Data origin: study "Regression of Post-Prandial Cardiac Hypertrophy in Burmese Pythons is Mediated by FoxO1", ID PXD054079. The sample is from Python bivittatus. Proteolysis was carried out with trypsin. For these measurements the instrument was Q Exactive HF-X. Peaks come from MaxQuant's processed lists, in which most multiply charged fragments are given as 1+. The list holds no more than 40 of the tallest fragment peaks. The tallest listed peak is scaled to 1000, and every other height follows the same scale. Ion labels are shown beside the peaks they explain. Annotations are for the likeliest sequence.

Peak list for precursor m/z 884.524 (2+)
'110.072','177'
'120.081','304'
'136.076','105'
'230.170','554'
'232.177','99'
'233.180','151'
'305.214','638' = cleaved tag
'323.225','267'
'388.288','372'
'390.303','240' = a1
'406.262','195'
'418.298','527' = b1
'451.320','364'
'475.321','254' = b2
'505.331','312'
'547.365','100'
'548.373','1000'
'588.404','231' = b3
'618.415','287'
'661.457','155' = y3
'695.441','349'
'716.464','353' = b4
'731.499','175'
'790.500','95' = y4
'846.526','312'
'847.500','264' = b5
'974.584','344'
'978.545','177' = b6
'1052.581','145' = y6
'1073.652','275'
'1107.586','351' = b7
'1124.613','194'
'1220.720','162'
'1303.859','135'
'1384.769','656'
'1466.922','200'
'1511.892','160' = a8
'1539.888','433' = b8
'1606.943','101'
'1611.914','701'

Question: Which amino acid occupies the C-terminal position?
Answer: Residue: leucine or isoleucine (L/I).

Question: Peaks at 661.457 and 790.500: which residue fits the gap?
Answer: Observed difference: 129.043. Matching residue: glutamate (E). Residue mass: 129.043.

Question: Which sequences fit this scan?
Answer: (tmtpro)-LGLQMMEK(tmtpro)PL
Confidence: very high, 99%

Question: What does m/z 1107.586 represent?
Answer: The signal at m/z 1107.586 corresponds to b7, namely the first 7 residues (LGLQMME), charge 1+.

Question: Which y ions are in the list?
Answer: y3, y4 and y6.